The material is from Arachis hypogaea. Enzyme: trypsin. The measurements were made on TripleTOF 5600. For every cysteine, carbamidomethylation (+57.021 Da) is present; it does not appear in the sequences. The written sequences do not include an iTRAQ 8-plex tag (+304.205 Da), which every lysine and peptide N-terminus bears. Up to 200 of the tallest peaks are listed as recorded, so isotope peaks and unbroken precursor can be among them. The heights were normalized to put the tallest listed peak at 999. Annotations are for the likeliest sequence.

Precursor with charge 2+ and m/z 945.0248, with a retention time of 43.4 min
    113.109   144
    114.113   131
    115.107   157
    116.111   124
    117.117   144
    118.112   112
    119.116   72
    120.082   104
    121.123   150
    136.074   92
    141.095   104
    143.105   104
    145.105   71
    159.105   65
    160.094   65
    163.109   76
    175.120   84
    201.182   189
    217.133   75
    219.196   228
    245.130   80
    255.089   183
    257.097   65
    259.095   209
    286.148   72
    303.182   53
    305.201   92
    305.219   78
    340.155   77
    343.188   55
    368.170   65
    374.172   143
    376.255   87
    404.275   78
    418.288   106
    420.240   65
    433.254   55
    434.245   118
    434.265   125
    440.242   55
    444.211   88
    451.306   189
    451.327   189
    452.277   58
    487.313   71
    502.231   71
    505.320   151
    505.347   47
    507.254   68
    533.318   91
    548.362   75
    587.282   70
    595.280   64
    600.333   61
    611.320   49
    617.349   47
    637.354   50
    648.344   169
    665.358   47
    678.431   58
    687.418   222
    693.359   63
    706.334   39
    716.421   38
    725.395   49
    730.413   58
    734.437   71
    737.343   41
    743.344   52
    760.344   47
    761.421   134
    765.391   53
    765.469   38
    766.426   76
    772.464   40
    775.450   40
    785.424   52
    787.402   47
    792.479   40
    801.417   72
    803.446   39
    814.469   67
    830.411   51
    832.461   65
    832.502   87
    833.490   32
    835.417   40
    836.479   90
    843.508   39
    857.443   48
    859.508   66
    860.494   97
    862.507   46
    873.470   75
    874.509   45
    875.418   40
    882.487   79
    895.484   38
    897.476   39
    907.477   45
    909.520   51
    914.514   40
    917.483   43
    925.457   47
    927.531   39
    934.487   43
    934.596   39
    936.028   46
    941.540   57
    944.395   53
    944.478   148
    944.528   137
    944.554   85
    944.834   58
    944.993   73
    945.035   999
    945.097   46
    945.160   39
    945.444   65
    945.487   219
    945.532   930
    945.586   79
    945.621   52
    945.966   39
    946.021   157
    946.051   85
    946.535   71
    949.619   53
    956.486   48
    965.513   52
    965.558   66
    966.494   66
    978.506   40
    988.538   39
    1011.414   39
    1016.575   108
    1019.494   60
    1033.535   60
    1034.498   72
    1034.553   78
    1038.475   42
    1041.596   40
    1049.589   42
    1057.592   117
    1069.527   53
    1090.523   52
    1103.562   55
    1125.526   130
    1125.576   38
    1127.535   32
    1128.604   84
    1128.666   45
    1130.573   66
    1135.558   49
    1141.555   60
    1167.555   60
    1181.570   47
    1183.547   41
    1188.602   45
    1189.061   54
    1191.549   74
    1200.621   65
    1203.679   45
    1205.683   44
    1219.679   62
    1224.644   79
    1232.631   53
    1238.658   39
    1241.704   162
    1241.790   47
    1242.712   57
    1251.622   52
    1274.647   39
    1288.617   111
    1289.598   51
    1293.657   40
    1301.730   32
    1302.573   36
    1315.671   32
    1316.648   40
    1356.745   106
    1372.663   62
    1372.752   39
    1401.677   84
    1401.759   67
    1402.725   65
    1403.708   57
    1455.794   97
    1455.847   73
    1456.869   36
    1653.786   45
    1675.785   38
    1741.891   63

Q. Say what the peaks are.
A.
tag reporter: 113.109
tag reporter: 114.113
tag reporter: 115.107
tag reporter: 116.111
tag reporter: 117.117
tag reporter: 118.112
tag reporter: 119.116
tag reporter: 121.123
y1: 175.120
y2-NH3: 286.148
y2: 303.182
b1: 434.245
a2: 505.320
b2: 533.318
b3: 648.344
y6: 687.418
b4: 761.421
y7-NH3: 785.424
b5-H2O: 814.469
b5: 832.461
y8: 873.470
b6-H2O: 927.531
precursor-H2O^2: 936.028
b7: 1016.575
y10: 1057.592
y11: 1128.604
y12: 1241.704
y12 M+1: 1242.712
y13: 1356.745
b11: 1372.752
y14: 1455.794

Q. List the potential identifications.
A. EVDLALAADLGTLQR
Confidence: 0.99

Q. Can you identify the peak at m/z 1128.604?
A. The peak at m/z 1128.604 is assigned to y11, which represents the last 11 residues (ALAADLGTLQR), charge 1+.

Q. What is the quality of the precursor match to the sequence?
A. Error in ppm: -11.7 (calculated m/z 945.0359).